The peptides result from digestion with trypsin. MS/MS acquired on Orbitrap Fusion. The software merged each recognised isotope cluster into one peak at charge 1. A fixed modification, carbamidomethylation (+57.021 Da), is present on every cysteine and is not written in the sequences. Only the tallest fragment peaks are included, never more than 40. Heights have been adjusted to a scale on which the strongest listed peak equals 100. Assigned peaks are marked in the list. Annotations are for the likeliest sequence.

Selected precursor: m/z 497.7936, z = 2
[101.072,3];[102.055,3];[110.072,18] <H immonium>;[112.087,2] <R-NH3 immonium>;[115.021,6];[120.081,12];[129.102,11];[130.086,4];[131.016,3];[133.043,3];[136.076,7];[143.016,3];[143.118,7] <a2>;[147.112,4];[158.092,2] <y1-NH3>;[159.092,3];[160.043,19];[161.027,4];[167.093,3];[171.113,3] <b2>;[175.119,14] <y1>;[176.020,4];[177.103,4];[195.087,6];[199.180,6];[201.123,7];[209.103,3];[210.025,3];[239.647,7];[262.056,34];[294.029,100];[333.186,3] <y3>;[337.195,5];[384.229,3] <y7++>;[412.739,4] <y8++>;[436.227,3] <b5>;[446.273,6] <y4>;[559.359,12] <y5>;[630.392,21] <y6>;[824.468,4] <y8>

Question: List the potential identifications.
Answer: {"GLGHAILTGR": "confident, 99%"}

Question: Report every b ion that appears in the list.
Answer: b2 and b5.

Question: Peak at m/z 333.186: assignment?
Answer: The peak at m/z 333.186 is y3: the last 3 residues (TGR), charge 1+.

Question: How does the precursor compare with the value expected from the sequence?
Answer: Error +0.7 ppm vs. calculated m/z 497.7933.